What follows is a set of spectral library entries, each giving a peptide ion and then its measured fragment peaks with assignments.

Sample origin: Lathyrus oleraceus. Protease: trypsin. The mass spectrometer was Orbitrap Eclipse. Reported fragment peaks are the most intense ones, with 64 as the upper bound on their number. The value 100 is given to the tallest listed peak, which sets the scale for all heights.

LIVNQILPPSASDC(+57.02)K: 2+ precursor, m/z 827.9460
120.080 1
129.102 2 y1-H2O
136.075 3
147.112 1 y1
181.522 1
199.180 8 a2
214.118 2 int VN
227.175 9 b2
243.109 7 int NQ
244.165 1
307.144 4 y2
326.244 3 b3
339.166 2
342.177 6 int VNQ
356.193 6 int NQI
410.240 2
431.192 1 y8++
438.234 2
440.214 1 int PPSAS
440.288 2 b4
452.251 2
455.262 5 int IVNQ
457.315 2
469.278 4 int NQIL
509.203 3 y4
523.325 2
534.292 2
540.351 1 a5
551.319 6 b5-NH3
555.241 6 int PPSASD
565.335 2
568.346 9 b5
580.240 2 y5
582.362 3
636.409 3
647.372 2
653.434 2 a6
664.403 5 b6-NH3
667.272 2 y6
668.323 1
681.431 6 b6
682.810 4
715.273 1
733.282 4
764.324 8 y7
777.488 1 b7-NH3
843.367 6 y8-H2O
861.376 100 y8
875.443 1
946.487 1
956.448 2 y9-H2O
974.460 28 y9
975.452 1
1087.543 9 y10
1198.572 2 y11-NH3
1215.598 2 y11
1329.645 3 y12
1428.701 1 y13
Chance of being right: 0.99

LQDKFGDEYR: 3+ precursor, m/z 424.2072
120.081 16 imm(F)
126.055 12
129.102 50
130.086 5
131.118 10
136.075 7 imm(Y)
147.113 5
154.050 8
158.092 7 y1-NH3
171.076 13
175.119 28 y1
185.091 3
185.164 5
189.087 51
197.129 5
198.087 6
208.097 3
209.092 7
215.139 7
217.082 38
224.103 6
225.123 5 b2-NH3
226.082 8
226.119 14
242.150 3 b2
244.130 8 int DK
244.166 5
271.177 3
288.203 31
311.135 19 y5-H2O++
321.156 4 y2-NH3
337.150 7
338.182 33 y2
354.178 4
355.164 3
373.187 3
391.198 4 int DKF
417.245 13
449.212 7 y3-H2O
457.722 12 y7++
467.224 29 y3
474.236 7
484.220 7
501.260 3
502.230 13
515.235 7 y8++
518.293 78
561.745 5
570.260 32 y9-H2O++
570.752 29 y9-NH3++
582.252 11 y4
613.365 4
621.303 4
631.376 100
632.357 3
639.273 78 y5
673.292 4
674.275 4
734.393 4
742.407 5
760.420 5
786.340 95 y6
914.433 12 y7
1029.454 4 y8
Chance of being right: 0.99

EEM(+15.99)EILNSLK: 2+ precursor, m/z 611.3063
86.096 17 imm(L/I)
120.081 8
129.102 22 y1-H2O
130.086 12 y1-NH3
136.075 23
143.118 7
147.113 17 y1
175.119 12
181.499 5
195.077 6
199.181 7
201.123 5 int SL
207.113 25
213.087 8
231.098 11 a2
235.108 8
241.082 8 b2-H2O
244.166 9
259.095 5 b2
260.197 10 y2
277.086 28 int EM(+15.99)
297.156 5 int LNS-H2O
315.167 9 int LNS
324.120 8
338.183 18
347.230 20 y3
370.108 9
388.118 71 b3-H2O
390.170 6 int M(+15.99)EI
432.244 6
444.245 7 y4-NH3
450.265 19 y8-CH4SO++
453.162 8
461.273 39 y4
464.253 12
476.263 9
482.264 12 y8++
499.151 10
517.162 46 b4-H2O
533.285 19
538.253 9
557.325 6 y5-NH3
561.297 11
566.247 9
570.301 18
574.357 100 y5
593.297 6
616.276 6
630.246 7 b5-H2O
634.333 6
687.442 42 y6
691.352 16
717.337 7
745.320 13
788.375 7
798.473 13 y7-H2O
805.397 20
816.485 45 y7
863.471 6
874.365 23
899.521 12 y8-CH4SO
948.515 9
963.519 14 y8
987.444 22
Chance of being right: 0.99

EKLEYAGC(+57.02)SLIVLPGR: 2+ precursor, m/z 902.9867
120.081 15
129.102 43
136.075 32 imm(Y)
147.113 9
175.119 19 y1
185.165 12
186.124 18
214.119 8
233.129 33
234.127 8
240.135 36 b2-H2O
258.145 20 b2
261.124 35
295.079 11
313.188 9
329.194 68 y3
338.183 14
342.203 15
353.219 13 b3-H2O
371.230 31 b3
374.209 8
376.220 10
441.271 8
442.278 46 y4
444.245 8
500.271 11 b4
539.150 21
541.348 26 y5
564.277 9
620.242 11
642.759 8
654.433 15 y6
663.334 8 b5
719.242 9
737.252 11
744.390 45
818.312 8
836.322 18
854.546 15 y8
858.056 9
893.977 24 precursor-H2O++
942.469 23
958.456 8
964.405 9
982.462 9
1014.577 17 y9
1036.467 8
1071.599 100 y10
1105.535 14
1142.638 94 y11
1222.077 11
1250.623 9
1251.629 17
1254.079 15
1264.630 9 b11
1286.079 12
1305.701 86 y12
1345.651 8
1360.676 8
1361.724 8
1363.705 15 b12
1434.742 52 y13
1492.686 8
1547.827 32 y14
Chance of being right: 0.99

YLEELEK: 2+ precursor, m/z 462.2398
84.044 8 imm(E-H2O)
84.081 19 imm(K-NH3)
86.096 45 imm(L/I)
91.054 3
100.112 11
102.055 6 imm(E)
119.049 5
120.081 7
129.102 21 y1-H2O
130.086 8 y1-NH3
136.075 100 imm(Y)
147.044 2
147.113 14 y1
157.097 4
175.119 4
183.149 4
185.092 2
197.129 2
201.123 2
207.113 3
215.139 5 int LE-CO
226.155 5
240.135 3
241.083 2 int EE-H2O
243.134 10 int LE
244.166 20
249.160 40 a2
258.145 9 y2-H2O
259.093 9 int EE
262.119 2
276.156 9 y2
277.155 5 b2
303.138 5
338.183 2
341.182 3
354.167 4 int LEE-H2O
365.688 2
372.177 10 int LEE
374.175 3
389.240 11 y3
408.233 3
422.230 3
424.239 4
428.251 5
469.255 2
479.278 2
500.270 3 y4-H2O
514.784 3
518.281 8 y4
578.317 3
586.826 2
587.327 8
626.847 3
629.314 12 y5-H2O
635.854 9
647.324 32 y5
729.367 2
730.370 3
746.408 2
760.408 21 y6
814.458 3
815.458 4
842.448 3
843.453 6
Chance of being right: 0.99

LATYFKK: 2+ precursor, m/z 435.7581
84.044 17
84.080 39 imm(K-NH3)
86.096 100 imm(L/I)
95.060 3
102.055 7
110.071 9
115.086 3
116.070 4
120.081 20 imm(F)
129.102 63 y1-H2O
130.086 18 y1-NH3
136.075 27 imm(Y)
143.117 3
147.113 23 y1
148.879 3
150.103 3
157.133 21 a2
158.092 6
166.086 4
171.149 3
173.128 27
175.119 18
178.052 5
183.112 5
185.128 10 b2
197.129 5
199.180 12
201.123 6
218.056 3
226.119 4
237.124 8 int TY-CO
243.112 4
246.156 5
257.197 3 y2-H2O
258.146 4
260.197 3
262.152 5
265.118 7 int TY
275.207 11 y2
276.170 18 int FK
318.144 3
387.186 3
394.712 4
422.276 11 y3
477.265 3
504.236 5
506.244 5
516.250 7
518.318 4
555.275 4
562.788 3
585.339 8 y4
598.293 3
626.303 5
627.286 4
644.312 19
656.313 3
668.304 4
669.313 11
670.315 19
672.343 4
686.389 23 y5
739.417 3 y6-H2O
757.410 18
Chance of being right: 0.99